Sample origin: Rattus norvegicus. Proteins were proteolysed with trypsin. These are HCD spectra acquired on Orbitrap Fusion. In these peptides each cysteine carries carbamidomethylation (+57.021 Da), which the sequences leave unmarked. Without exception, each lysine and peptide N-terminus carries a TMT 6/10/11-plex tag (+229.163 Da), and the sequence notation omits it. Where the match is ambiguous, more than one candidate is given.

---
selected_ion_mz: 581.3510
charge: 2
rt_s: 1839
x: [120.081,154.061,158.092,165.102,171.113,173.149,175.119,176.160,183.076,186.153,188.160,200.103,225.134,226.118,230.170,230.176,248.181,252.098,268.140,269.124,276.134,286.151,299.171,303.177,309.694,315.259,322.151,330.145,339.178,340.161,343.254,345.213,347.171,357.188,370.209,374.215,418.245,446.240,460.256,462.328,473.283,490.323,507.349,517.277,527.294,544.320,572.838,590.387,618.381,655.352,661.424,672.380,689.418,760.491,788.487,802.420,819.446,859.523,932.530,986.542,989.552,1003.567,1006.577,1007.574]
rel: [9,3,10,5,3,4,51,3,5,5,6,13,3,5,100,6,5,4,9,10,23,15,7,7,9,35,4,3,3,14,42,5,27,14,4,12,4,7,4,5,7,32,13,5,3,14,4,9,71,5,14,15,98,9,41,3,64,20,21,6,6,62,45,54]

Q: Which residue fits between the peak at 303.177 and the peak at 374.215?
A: That is a gap of 71.038, so it matches alanine (A) (residue mass 71.037).

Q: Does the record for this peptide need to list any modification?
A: No, none.

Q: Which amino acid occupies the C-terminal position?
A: Arginine, written R.

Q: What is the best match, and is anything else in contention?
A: IFQAVAQR
Estimated probability: 0.99

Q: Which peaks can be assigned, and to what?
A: 230.170 -> whole tag, 689.418 -> b_4, 618.381 -> b_3, 819.446 -> y_7, 175.119 -> y_1, 343.254 -> b_1, 788.487 -> b_5, 315.259 -> a_1, 490.323 -> b_2, 347.171 -> int FQA, 276.134 -> int FQ, 859.523 -> b_6, 672.380 -> y_6, 286.151 -> y_2-NH3, 661.424 -> a_4, 544.320 -> y_5, 357.188 -> y_3-NH3, 200.103 -> int QA, 374.215 -> y_3, 158.092 -> y_1-NH3, 120.081 -> F immonium, 590.387 -> a_3, 760.491 -> a_5, 473.283 -> y_4, 446.240 -> int FQAV, 303.177 -> y_2, 299.171 -> int QAV, 462.328 -> a_2, 655.352 -> y_6-NH3, 572.838 -> precursor-NH3²⁺, 370.209 -> int QAVA, 802.420 -> y_7-NH3, 527.294 -> y_5-NH3, 171.113 -> int AV